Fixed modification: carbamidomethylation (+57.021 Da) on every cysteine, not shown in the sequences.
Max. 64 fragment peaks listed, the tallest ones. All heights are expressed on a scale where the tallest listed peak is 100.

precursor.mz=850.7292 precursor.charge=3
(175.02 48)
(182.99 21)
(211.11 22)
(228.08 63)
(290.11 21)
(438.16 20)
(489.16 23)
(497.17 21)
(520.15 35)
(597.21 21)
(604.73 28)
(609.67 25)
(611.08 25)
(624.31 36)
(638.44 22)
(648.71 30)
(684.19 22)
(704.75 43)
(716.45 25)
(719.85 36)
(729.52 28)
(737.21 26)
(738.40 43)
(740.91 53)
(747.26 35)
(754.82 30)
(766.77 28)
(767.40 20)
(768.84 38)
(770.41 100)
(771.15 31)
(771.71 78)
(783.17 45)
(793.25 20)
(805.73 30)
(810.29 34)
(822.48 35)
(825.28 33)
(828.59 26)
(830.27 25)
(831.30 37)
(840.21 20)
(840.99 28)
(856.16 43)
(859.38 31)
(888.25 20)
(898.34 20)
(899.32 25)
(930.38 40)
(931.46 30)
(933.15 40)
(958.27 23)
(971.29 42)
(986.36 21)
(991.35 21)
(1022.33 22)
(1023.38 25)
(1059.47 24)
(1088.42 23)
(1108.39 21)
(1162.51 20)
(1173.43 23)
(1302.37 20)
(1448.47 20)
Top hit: LNYDGQPLHFQNTQM(+15.99)NITEDR - 0.99
PTMs: oxidation on M15
Molecular formula: C108H164N32O38S
Theoretical neutral mass: 2549.1605 Da
Backbone bonds with an ion: 9 of 20
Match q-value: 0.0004
Protein: DUF2993 domain-containing protein (Tery_4285, Q10WU3)
Residues: 130-150
Measured neutral mass: 2549.166 Da
Fragment matches:
(175.02 48) <y(1)>
(182.99 21) <none>
(211.11 22) <b(2)-NH3>
(228.08 63) <b(2)>
(290.11 21) <y(2)>
(438.16 20) <none>
(489.16 23) <b(4)-NH3>
(497.17 21) <none>
(520.15 35) <y(4)>
(597.21 21) <none>
(604.73 28) <none>
(609.67 25) <none>
(611.08 25) <none>
(624.31 36) <none>
(638.44 22) <none>
(648.71 30) <none>
(684.19 22) <none>
(704.75 43) <none>
(716.45 25) <none>
(719.85 36) <none>
(729.52 28) <none>
(737.21 26) <none>
(738.40 43) <none>
(740.91 53) <none>
(747.26 35) <y(6)>
(754.82 30) <none>
(766.77 28) <none>
(767.40 20) <none>
(768.84 38) <none>
(770.41 100) <none>
(771.15 31) <none>
(771.71 78) <none>
(783.17 45) <none>
(793.25 20) <none>
(805.73 30) <none>
(810.29 34) <none>
(822.48 35) <none>
(825.28 33) <y(13)^2>
(828.59 26) <none>
(830.27 25) <none>
(831.30 37) <none>
(840.21 20) <none>
(840.99 28) <none>
(856.16 43) <none>
(859.38 31) <none>
(888.25 20) <none>
(898.34 20) <none>
(899.32 25) <none>
(930.38 40) <y(15)^2>
(931.46 30) <none>
(933.15 40) <none>
(958.27 23) <none>
(971.29 42) <none>
(986.36 21) <none>
(991.35 21) <none>
(1022.33 22) <y(8)>
(1023.38 25) <y(17)^2>
(1059.47 24) <none>
(1088.42 23) <none>
(1108.39 21) <none>
(1162.51 20) <y(19)^2>
(1173.43 23) <none>
(1302.37 20) <none>
(1448.47 20) <none>

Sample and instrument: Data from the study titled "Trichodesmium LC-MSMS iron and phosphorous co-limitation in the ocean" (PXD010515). Species: Trichodesmium erythraeum IMS101. Conditions of this sample: strain: IMS101. Enzyme: trypsin. The spectra were recorded on Orbitrap Fusion. Fragment masses are of low resolution, good to about 0.5 m/z.